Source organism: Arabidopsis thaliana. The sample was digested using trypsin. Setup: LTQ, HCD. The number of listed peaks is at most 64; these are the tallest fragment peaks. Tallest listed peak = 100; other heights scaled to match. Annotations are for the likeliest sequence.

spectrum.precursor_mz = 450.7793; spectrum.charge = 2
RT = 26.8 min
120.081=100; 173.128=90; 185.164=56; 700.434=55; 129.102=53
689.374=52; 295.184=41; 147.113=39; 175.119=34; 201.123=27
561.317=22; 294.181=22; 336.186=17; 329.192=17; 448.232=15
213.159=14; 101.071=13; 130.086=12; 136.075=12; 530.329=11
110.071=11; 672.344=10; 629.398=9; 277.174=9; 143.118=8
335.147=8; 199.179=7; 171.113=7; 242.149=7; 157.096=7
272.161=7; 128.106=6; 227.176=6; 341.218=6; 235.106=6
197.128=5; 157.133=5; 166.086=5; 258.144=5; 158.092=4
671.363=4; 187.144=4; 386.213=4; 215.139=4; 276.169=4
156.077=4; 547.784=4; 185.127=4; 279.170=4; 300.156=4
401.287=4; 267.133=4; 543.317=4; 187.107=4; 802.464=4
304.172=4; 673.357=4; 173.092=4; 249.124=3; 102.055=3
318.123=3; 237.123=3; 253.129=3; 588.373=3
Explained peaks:
- 173.128: a2
- 700.434: y6
- 175.119: y1
- 201.123: b2
- 530.329: y4
- 629.398: y5
- 272.161: b3
- 158.092: y1-NH3
- 300.156: int. AVE
- 401.287: y3
- 102.055: immonium E
ID: TVAVEIIR
Certainty: high
Modified residues: none | Monoisotopic mass: 899.5440 Da | Precursor mass error: +0.0 ppm | Bond coverage: 5 of 7 | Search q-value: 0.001 | Observed mass: 899.544 Da